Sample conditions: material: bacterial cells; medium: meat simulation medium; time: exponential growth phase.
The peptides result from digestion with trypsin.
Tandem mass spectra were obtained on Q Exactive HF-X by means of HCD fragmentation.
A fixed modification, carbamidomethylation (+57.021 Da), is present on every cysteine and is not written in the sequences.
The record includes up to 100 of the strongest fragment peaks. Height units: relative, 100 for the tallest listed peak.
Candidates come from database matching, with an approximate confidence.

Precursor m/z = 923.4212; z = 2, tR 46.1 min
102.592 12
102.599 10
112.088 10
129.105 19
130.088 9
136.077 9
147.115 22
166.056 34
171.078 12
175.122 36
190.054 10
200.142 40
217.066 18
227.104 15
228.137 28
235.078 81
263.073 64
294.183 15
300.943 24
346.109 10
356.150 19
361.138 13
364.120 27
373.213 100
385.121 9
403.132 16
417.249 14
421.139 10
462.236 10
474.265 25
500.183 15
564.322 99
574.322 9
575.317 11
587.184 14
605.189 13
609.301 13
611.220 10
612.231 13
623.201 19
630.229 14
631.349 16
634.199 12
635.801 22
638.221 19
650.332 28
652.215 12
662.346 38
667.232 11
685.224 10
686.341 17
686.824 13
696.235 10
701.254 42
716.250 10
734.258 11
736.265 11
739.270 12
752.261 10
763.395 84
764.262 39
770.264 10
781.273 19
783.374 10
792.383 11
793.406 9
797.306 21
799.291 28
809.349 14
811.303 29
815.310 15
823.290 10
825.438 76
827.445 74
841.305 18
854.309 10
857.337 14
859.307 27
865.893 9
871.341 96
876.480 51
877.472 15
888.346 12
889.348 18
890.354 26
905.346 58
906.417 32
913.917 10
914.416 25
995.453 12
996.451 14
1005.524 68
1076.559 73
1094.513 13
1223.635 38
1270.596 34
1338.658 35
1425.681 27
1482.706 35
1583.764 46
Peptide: N[Deamidated]M[Oxidation]TGSDFAEITSTTPEK (prob. 99%)
Modified residues: deamidation on N1 and oxidation on M2 | Share of listed intensity explained: 41% | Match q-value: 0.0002 | Order taken from the database: P15-E16
Fragment assignments: 373.21 y3; 763.40 y7; 235.08 a2; 1076.56 y10; 1005.52 y9; 263.07 b2; 876.48 y8; 1583.76 y15; 1223.64 y11; 662.35 y6; 1338.66 y12; 1482.71 y14; 364.12 b3; 1425.68 y13; 914.42 prec-H2O^2+; 474.27 y4; 147.12 y1; 623.20 b6; 129.11 y1-H2O; 841.31 b8; 403.13 b4-H2O; 361.14 internal-TGSD; 605.19 b6-H2O; 792.38 y15^2+; 575.32 y5; 783.37 y15-H2O^2+; 823.29 b8-H2O; 770.26 b7; 752.26 b7-H2O; 421.14 b4; 346.11 b3-H2O; 130.09 y1-NH3; 865.89 y16^2+